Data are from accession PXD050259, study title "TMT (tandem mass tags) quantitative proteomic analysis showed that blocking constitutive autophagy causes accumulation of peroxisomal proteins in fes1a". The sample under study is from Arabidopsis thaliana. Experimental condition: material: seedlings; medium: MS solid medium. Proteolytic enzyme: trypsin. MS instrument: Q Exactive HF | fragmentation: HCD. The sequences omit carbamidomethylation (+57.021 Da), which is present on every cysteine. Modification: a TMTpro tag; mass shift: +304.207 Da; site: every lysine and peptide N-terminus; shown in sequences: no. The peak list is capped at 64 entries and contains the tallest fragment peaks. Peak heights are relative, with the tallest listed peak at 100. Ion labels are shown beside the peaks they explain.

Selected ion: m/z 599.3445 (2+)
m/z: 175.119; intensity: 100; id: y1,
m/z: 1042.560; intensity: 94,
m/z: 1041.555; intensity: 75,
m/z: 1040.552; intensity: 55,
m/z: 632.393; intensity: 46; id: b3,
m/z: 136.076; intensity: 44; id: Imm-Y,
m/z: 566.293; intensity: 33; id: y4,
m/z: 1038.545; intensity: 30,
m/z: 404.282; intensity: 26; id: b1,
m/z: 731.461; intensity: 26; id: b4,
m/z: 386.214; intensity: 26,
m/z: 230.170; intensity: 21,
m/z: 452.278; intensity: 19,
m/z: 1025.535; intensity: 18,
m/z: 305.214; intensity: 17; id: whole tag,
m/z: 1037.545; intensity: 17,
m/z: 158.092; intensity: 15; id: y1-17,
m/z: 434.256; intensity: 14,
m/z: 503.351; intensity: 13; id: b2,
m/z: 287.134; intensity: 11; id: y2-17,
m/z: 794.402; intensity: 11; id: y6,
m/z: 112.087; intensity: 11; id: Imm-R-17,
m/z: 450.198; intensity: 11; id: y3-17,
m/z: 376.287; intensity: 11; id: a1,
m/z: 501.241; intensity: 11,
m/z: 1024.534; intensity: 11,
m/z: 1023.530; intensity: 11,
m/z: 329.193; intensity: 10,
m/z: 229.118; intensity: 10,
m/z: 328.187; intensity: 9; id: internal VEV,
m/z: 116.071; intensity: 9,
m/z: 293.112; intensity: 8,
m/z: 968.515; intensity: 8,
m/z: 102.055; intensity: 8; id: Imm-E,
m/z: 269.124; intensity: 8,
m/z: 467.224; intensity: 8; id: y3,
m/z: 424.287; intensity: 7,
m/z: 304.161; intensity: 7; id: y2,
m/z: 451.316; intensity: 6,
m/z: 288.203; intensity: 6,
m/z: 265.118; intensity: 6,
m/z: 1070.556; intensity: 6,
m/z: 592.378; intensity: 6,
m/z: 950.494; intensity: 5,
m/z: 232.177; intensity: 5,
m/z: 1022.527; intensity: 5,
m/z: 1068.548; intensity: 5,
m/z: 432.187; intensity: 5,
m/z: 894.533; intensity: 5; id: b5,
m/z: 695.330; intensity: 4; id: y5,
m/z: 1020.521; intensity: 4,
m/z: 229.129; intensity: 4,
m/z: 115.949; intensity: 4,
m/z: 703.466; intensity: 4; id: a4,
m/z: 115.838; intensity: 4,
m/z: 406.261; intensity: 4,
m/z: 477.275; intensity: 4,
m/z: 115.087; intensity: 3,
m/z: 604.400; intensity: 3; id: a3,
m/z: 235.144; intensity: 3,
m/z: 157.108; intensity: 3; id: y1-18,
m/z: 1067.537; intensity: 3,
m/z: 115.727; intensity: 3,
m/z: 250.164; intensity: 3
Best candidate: VVEVYER 99%
Calculated monoisotopic mass: 1196.6726 Da | Precursor error: +1.6 ppm | Bonds covered: 6 of 6 | Order not fixed by the main ion series: none